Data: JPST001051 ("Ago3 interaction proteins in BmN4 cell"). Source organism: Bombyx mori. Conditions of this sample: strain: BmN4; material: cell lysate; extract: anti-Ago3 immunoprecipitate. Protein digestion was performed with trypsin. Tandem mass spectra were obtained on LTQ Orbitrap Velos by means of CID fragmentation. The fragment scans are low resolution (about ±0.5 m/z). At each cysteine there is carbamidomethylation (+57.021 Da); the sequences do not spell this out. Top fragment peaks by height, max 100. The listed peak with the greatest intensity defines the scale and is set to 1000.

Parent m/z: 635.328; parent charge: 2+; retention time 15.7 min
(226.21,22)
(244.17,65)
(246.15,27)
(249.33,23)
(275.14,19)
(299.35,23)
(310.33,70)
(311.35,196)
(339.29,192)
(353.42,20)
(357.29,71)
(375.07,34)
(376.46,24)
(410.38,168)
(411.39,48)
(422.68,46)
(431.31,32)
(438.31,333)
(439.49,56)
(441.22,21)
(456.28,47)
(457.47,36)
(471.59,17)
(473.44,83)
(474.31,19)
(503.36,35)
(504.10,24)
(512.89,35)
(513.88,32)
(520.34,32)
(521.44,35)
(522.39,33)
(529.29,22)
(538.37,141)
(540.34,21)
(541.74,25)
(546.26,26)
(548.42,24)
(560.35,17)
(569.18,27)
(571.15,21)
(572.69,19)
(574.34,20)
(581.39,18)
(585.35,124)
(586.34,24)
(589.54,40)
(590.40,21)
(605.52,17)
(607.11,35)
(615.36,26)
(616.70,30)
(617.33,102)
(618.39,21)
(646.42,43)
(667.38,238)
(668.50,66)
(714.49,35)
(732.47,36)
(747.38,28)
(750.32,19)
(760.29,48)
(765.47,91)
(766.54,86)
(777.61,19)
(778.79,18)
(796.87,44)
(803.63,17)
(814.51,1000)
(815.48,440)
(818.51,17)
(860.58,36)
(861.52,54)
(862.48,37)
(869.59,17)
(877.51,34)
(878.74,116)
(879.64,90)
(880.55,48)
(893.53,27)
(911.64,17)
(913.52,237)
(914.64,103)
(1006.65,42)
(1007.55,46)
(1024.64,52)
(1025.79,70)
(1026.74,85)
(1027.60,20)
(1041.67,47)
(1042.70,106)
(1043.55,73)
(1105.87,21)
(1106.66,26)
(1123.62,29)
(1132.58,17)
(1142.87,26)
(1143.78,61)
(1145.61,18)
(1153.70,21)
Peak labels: y4 538.37, y5 +E 667.38, y6 +F 814.51, y7 +V 913.52, y8 +I 1026.74, b2 +EN 244.17, b4 +IV 456.28, b6 +FE 732.47, b8 +YE 1024.64, y4-H2O 520.34, b2-H2O 226.21, b3-H2O 339.29, b4-H2O 438.31, b5-H2O 585.35, b6-H2O 714.49, b7-H2O 877.51, b8-NH3 1007.55, b9-NH3 1106.66, b4-H2O isotope 439.49, y5 isotope 668.50, y6 isotope 815.48, y7 isotope 914.64, y8 isotope 1027.60
Rank 1: ENIVFEYEVK - probable
Theoretical neutral mass: 1268.6289 Da | Residues the ladder does not order: E1-N2, Y7-E8, V9-K10